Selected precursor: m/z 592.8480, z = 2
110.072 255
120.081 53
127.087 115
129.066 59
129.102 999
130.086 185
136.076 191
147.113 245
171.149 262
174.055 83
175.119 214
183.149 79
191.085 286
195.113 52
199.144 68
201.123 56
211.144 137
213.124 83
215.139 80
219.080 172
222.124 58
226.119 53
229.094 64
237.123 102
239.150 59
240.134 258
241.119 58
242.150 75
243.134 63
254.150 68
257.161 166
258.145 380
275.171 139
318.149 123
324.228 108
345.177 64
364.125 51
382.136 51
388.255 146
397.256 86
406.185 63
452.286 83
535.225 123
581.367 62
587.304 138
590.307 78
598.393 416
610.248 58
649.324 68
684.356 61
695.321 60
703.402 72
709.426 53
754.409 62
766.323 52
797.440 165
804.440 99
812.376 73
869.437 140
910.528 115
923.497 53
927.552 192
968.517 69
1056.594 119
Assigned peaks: {"y1": 147.113, "y2": 275.171, "y3": 388.255, "y5": 598.393, "y8": 927.552, "y9": 1056.594, "b2": 258.145, "b3": 345.177, "b5": 587.304, "b6": 684.356, "b7": 797.440, "b8": 910.528, "y1-18": 129.102, "y1-17": 130.086, "y2-18": 257.161, "y5-17": 581.367, "y6-18": 709.426, "b2-18": 240.134, "b2-17": 241.119, "int. PLL": 324.228, "int. PLLQ": 452.286}
Peptide candidates:
  KESLEPLLQK | near certain
Modified residues: none | Formula: C53H93N13O17 | Monoisotopic mass: 1183.6812 Da | Error: +0.2 ppm | Intensity explained: 50% | Cleavages seen: 8 of 9 | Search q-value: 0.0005 | Measured neutral mass: 1183.681 Da | Residues the ladder does not order: L4-E5

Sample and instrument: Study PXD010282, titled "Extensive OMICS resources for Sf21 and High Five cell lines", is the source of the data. Species listed for the study: Spodoptera frugiperda and Trichoplusia ni. Experimental condition: strain: Sf21; material: cells; extract: tryptic peptides, high pH reversed-phase prefractionated; method: MaxQuant Andromeda peak list, HCD FTMS. Enzyme used for proteolysis: trypsin. Where isotope peaks gave a fragment's charge, it was converted to its singly charged m/z.